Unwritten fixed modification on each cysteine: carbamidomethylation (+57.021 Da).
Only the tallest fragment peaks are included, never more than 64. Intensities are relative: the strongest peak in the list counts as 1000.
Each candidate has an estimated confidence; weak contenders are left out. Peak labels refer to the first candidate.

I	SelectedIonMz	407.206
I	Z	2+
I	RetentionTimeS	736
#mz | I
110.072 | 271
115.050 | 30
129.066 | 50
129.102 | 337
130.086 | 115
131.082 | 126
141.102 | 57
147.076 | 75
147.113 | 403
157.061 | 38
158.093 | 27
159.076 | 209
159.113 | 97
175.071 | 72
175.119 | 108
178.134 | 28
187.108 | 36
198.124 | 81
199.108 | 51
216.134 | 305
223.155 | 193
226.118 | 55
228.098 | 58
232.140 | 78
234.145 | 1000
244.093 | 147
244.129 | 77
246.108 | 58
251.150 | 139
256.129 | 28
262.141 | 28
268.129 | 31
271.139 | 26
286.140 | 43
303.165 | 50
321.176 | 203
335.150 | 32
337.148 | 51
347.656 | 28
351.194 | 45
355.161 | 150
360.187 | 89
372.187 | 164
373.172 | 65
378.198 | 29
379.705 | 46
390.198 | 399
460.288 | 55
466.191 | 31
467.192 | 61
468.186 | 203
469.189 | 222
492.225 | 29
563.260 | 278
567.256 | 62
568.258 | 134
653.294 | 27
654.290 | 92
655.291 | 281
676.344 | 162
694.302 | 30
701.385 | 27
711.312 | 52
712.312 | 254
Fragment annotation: y1 175.119, y2 232.140, y4 492.225, y5 563.260, y6 676.344, b2 251.150, y1-NH3 158.093, a2 223.155, immonium H 110.072
Putative peptide: HLAMEGR (99%)
PTMs: none
Monoisotopic mass: 812.3963 Da
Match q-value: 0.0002
Species: Phaffia rhodozyma
Precursor neutral mass: 812.397 Da
Stretches of unproven order: M4-E5

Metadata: Material from Phaffia rhodozyma was analysed. Recorded for this sample: strain: CBS 6938; genotype: wild type; material: cells; time: 12 h culture; extract: K-ε-GG ubiquitin remnant peptide enrichment. Digestion protease: trypsin. Fragmentation by HCD; spectra measured on Q Exactive HF-X.